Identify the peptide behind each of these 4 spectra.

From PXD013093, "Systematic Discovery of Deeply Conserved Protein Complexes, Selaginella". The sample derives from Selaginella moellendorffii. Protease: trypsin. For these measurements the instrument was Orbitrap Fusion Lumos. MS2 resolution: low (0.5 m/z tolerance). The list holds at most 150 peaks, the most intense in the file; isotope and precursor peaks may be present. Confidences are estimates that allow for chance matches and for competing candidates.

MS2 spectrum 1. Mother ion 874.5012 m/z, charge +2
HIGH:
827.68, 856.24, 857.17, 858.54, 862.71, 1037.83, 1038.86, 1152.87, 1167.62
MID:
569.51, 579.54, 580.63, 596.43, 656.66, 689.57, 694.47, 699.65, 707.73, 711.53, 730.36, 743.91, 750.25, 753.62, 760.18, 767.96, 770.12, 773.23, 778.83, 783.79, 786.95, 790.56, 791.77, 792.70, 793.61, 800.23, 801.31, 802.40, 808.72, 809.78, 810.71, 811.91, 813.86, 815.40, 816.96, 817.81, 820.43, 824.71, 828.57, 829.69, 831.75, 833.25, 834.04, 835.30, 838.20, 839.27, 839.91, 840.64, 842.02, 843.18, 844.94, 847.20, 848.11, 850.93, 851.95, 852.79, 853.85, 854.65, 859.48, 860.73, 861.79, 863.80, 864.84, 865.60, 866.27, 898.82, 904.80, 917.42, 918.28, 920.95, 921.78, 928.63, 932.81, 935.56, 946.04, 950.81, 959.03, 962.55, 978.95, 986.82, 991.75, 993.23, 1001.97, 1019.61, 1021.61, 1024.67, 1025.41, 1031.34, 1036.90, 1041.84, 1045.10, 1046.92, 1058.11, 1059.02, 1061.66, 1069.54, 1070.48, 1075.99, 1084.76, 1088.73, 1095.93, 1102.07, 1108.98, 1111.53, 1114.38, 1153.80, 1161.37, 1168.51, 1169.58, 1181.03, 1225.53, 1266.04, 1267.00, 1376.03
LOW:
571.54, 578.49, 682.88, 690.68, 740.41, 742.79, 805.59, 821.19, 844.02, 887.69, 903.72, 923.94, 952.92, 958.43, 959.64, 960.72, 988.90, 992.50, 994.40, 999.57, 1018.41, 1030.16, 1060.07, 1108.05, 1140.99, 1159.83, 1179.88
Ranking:
1. GPITNIDPIGNSPVIIK (secure)
Marked peaks:
569.51 y5
578.49 b6-H2O
579.54 b6-NH3
596.43 b6
656.66 y6
694.47 b7-NH3
711.53 b7
827.68 y8
828.57 y8 isotope
1037.83 y10
1038.86 y10 isotope
1152.87 y11
1153.80 y11 isotope
1179.88 b12
1266.04 y12
1267.00 y12 isotope

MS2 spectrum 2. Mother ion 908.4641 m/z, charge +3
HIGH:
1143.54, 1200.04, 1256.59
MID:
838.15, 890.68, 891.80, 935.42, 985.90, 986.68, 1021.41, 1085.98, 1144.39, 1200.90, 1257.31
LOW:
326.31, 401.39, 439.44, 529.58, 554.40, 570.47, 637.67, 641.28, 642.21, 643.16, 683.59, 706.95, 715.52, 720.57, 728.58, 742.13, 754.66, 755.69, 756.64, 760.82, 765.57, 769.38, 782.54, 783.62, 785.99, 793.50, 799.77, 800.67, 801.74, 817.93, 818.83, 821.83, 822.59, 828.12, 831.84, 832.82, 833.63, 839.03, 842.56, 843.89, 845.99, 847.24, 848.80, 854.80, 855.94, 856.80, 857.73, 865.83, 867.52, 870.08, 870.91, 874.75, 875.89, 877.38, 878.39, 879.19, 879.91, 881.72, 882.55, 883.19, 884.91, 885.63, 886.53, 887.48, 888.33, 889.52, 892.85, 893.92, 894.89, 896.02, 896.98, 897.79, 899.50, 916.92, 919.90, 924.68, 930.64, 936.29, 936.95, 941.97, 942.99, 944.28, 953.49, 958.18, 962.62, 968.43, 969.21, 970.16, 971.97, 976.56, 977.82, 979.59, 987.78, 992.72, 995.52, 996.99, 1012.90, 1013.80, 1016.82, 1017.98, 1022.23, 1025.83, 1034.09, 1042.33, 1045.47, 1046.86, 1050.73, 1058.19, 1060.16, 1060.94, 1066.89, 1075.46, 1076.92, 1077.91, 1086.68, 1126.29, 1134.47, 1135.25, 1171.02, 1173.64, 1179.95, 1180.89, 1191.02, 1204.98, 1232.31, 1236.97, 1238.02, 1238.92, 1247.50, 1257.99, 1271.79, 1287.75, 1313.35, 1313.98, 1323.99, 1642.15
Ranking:
1. VLLLDEATSALDAESEHVVQEALDR (secure)
Marked peaks:
326.31 b3
799.77 y14^2+
838.15 y23^3+
855.94 y15^2+
891.80 y16^2+
935.42 y17^2+
985.90 y18^2+
995.52 b10-H2O
996.99 b19^2+
1021.41 y19^2+
1085.98 y20^2+
1200.04 y22^2+
1256.59 y23^2+

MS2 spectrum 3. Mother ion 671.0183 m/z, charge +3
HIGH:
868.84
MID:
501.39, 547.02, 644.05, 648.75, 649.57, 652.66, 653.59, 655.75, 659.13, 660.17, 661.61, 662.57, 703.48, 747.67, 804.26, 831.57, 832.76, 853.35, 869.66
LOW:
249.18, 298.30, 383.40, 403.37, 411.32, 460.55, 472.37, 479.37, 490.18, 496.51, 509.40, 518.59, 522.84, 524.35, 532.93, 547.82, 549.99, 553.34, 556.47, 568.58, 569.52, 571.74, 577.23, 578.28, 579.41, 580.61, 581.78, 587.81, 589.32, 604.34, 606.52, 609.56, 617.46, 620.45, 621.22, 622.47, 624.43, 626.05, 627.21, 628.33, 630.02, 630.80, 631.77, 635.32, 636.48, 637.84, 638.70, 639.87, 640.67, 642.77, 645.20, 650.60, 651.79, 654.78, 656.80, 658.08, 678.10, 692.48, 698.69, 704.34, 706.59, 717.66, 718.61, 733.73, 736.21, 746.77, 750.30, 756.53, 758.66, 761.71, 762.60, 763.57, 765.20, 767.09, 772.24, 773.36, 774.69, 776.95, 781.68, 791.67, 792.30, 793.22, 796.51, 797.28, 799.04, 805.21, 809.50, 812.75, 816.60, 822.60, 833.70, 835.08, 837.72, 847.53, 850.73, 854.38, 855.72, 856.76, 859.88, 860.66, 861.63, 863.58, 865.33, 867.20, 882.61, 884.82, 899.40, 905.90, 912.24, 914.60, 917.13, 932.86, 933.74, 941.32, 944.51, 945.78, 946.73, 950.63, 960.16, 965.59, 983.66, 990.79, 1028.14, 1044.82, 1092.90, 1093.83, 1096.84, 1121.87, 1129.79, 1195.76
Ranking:
1. FKEISQAYEVLSDPEKK (secure)
Marked peaks:
501.39 y4
589.32 b10-H2O^2+
622.47 b16^3+ or y16^3+
703.48 y6
704.34 y6 isotope
747.67 y13^2+
816.60 y7
868.84 y15^2+ or b15^2+
1195.76 b10

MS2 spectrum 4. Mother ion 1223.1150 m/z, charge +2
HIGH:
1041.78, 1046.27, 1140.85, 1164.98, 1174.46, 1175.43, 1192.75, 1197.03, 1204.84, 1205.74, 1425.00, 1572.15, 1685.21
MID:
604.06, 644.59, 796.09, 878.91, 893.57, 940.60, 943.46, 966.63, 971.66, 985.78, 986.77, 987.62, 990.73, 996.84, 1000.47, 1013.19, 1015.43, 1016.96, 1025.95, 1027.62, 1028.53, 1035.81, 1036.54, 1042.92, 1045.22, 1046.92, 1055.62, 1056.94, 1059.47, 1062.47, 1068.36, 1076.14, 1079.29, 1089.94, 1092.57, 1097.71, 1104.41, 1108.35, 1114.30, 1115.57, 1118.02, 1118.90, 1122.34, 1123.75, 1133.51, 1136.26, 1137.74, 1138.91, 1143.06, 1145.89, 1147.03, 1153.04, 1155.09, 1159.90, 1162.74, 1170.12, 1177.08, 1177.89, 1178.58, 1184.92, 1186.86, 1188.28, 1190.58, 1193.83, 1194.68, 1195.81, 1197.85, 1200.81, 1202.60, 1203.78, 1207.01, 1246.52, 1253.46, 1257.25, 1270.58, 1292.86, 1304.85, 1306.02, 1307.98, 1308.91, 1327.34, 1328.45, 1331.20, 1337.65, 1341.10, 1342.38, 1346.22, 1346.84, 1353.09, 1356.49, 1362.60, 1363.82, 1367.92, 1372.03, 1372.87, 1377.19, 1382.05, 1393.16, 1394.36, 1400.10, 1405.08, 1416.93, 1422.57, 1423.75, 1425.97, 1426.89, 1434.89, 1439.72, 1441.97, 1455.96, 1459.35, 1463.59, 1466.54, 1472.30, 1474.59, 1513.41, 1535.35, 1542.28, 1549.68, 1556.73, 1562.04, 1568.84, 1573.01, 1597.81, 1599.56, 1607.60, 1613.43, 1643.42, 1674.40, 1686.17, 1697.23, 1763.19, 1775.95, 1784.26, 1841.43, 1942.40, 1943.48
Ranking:
1. VSSTETGVIFGNIVYESTSALDR (secure)
Marked peaks:
644.59 b7-H2O or y6-H2O
1041.78 y9
1042.92 y9 isotope
1123.75 y10-NH3
1140.85 y10
1192.75 b12
1193.83 b12 isotope
1306.02 b13
1367.92 y12
1405.08 b14
1425.00 y13
1425.97 y13 isotope
1572.15 y14
1573.01 y14 isotope
1685.21 y15
1686.17 y15 isotope
1784.26 y16 or b17
1942.40 y18
1943.48 y18 isotope